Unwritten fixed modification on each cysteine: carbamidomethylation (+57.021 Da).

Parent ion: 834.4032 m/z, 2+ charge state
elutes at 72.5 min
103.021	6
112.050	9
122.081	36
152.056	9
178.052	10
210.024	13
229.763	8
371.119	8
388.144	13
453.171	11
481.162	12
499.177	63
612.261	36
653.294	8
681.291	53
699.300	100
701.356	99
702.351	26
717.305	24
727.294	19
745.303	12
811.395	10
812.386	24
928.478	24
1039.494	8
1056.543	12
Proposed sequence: (-17.03)-QGSDQLQVQPSQQNK [0.90]
Modifications: cyclisation to pyroglutamate on the N-terminus; Error: +0.5 ppm; Bonds covered: 5 of 14; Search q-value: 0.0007; Protein: Protein translocase subunit SecD (secD-2, A0A0H3AEZ8); Organism: Vibrio cholerae; Precursor neutral mass: 1666.792 Da; Residues whose order the peaks leave open: Q1-D4, V8-Q9, P10-K15
Assigned peaks: 701.356 [y6], 928.478 [y8], 1056.543 [y9], 371.119 [b4], 499.177 [b5], 612.261 [b6], 812.386 [y7-NH3], 481.162 [b5-H2O], 388.144 [int GSDQ]

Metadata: Origin (species): Vibrio cholerae O1 biovar El Tor str. N16961. The protease here was trypsin. Tandem mass spectra were obtained on Q Exactive Plus by means of HCD fragmentation.